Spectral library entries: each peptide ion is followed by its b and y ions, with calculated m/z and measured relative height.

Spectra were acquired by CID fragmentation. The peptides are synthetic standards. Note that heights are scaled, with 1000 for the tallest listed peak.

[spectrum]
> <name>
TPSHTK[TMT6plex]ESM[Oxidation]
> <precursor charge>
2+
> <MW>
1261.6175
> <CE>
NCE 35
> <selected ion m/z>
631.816
# m/e Relative annotation
199.108 20 b2+
253.085 50 y2+
286.140 10 b3+
370.197 20 y4++
382.128 30 y3+
423.199 70 b4+
441.256 370 b6++
489.250 770 y6++
505.777 600 b7++
524.246 800 b5+
532.766 1000 y7++
549.293 690 b8++
581.292 170 y8++
739.386 240 y4+
840.433 340 y5+
881.504 40 b6+
977.492 70 y6+
1010.547 50 b7+
1064.524 70 y7+
1097.579 50 b8+

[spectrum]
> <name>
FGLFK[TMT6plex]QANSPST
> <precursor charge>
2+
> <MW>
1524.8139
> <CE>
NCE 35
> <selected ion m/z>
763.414
# m/e Relative annotation
304.150 246 y3+
318.181 15 b3+
391.182 92 y4+
465.250 46 b4+
475.787 15 b6++
505.225 77 y5+
511.305 15 b7++
531.293 31 y8++
568.327 46 b8++
576.262 108 y6+
604.827 123 y9++
611.843 138 b9++
660.369 77 b10++
661.369 62 y10++
689.880 77 y11++
704.321 1000 y7+
822.508 185 b5+
950.566 154 b6+
1021.603 169 b7+
1061.579 77 y8+
1135.646 185 b8+
1222.678 431 b9+

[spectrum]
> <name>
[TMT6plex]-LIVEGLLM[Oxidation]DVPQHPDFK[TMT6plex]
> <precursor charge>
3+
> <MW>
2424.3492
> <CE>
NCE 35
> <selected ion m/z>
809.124
# m/e Relative annotation
343.254 125 b1+
376.276 312 y1+
436.745 125 y5++
456.338 125 b2+
523.344 312 y2+
549.301 625 y7++
555.407 188 b3+
598.835 750 y8++
638.371 125 y3+
656.348 125 y9++
684.449 250 b4+
729.866 125 y10++
735.424 1000 y4+
741.471 250 b5+
786.408 375 y11++
845.974 188 b13++
854.555 250 b6+
871.461 188 y13++
872.483 125 y5+
894.500 125 b14++
935.982 62 y14++
952.013 188 b15++
967.639 250 b7+
985.516 125 y15++
1000.541 62 y6+
1025.548 312 b16++
1042.058 188 y16++
1097.594 562 y7+
1229.701 312 b9+
1328.770 250 b10+
1458.725 62 y10+

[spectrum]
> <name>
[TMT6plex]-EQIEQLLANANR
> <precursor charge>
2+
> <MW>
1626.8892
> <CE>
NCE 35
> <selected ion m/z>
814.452
# m/e Relative annotation
289.162 42 y2+
359.213 312 b1+
360.199 83 y3+
450.257 21 y8++
474.242 125 y4+
487.271 500 b2+
514.778 21 y9++
545.279 292 y5+
571.320 21 y10++
600.355 354 b3+
658.363 375 y6+
729.398 688 b4+
771.447 396 y7+
857.457 625 b5+
899.506 604 y8+
970.541 1000 b6+
1028.548 708 y9+
1083.625 500 b7+
1141.632 458 y10+
1154.662 417 b8+
1268.705 208 b9+
1269.691 458 y11+
1339.742 146 b10+
1453.785 250 b11+

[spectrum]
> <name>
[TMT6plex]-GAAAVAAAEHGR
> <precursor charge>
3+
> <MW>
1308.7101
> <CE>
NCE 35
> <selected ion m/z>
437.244
# m/e Relative annotation
175.119 40 y1+
185.103 80 y3++
232.140 120 y2+
249.625 50 y4++
285.143 230 y5++
287.192 20 b1+
320.662 250 y6++
356.180 580 y7++
358.229 10 b2+
369.199 370 y3+
405.714 160 y8++
429.266 180 b3+
476.752 40 y10++
498.242 510 y4+
500.303 1000 b4+
512.270 10 y11++
539.796 160 b10++
568.307 60 b11++
569.279 700 y5+
599.371 860 b5+
640.316 540 y6+
670.409 360 b6+
711.353 320 y7+
741.446 100 b7+
812.483 30 b8+
941.525 40 b9+

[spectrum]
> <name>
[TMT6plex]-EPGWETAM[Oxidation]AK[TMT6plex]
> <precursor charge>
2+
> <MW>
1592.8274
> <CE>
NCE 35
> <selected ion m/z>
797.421
# m/e Relative annotation
359.213 1000 b1+
376.276 160 y1+
447.313 190 y2+
448.241 30 y6++
456.266 30 b2+
513.287 70 b3+
594.348 90 y3+
618.318 600 y9++
665.385 110 y4+
699.366 180 b4+
828.409 240 b5+
895.476 150 y6+
929.457 90 b6+
1000.494 110 b7+
1081.555 50 y7+
1138.576 20 y8+
1147.529 60 b8+
1218.566 80 b9+
1235.629 960 y9+

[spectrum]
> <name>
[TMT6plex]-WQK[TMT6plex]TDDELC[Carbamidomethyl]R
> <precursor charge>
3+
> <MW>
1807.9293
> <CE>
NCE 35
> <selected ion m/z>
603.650
# m/e Relative annotation
175.119 50 y1+
335.150 30 y2+
416.250 100 b1+
448.234 270 y3+
451.287 130 b3++
501.810 100 b4++
544.308 90 b2+
559.324 1000 b5++
577.276 750 y4+
616.837 870 b6++
633.321 80 y8++
681.359 610 b7++
692.303 500 y5+
697.351 190 y9++
737.901 510 b8++
807.330 50 y6+
817.916 520 b9++
908.378 50 y7+

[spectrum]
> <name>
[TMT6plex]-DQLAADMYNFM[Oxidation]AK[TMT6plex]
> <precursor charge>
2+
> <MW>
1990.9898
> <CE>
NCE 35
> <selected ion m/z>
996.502
# m/e Relative annotation
345.197 170 b1+
376.276 140 y1+
447.313 80 y2+
473.256 180 b2+
586.340 230 b3+
594.348 40 y3+
657.377 320 b4+
728.414 210 b5+
741.417 60 y4+
843.441 1000 b6+
855.460 100 y5+
974.481 270 b7+
1018.523 100 y6+
1137.545 140 b8+
1149.563 480 y7+
1251.588 100 b9+
1264.590 150 y8+
1335.627 160 y9+
1398.656 90 b10+
1406.665 150 y10+
1519.749 50 y11+
1545.692 60 b11+
1616.729 70 b12+
1647.807 80 y12+